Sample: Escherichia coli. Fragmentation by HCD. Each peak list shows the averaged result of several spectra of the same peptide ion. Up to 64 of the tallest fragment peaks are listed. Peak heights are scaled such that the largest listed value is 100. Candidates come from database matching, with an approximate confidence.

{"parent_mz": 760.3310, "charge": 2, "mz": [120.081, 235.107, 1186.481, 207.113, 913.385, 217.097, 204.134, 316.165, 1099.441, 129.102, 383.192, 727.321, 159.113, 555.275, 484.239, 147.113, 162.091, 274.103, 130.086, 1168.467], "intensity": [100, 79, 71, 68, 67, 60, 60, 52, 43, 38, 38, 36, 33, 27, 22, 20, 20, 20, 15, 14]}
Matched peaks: 147.113 is y1 +K, 204.134 is y2 +G, 383.192 is y3 +Y(ox), 484.239 is y4 +T, 555.275 is y5 +A, 727.321 is y7 +GD, 913.385 is y9 +GE, 1099.441 is y11 +GE, 1186.481 is y12 +S, 235.107 is b2 +FS, 129.102 is y1-H2O, 130.086 is y1-NH3, 1168.467 is y12-H2O, 217.097 is b2-H2O, 316.165 is b3-H2O, 207.113 is a2, 274.103 is SGE internal, 120.081 is imm F
Candidates, best first:
- FSVSGEGEGDATY(ox)GK: very strong
Modified residues: oxidation on Y13
Chemical formula: C64H94N16O27
Explained intensity: 94%
Bonds covered: 10 of 14
Stretches of unproven order: F1-S2, G5-E6, G7-E8, G9-D10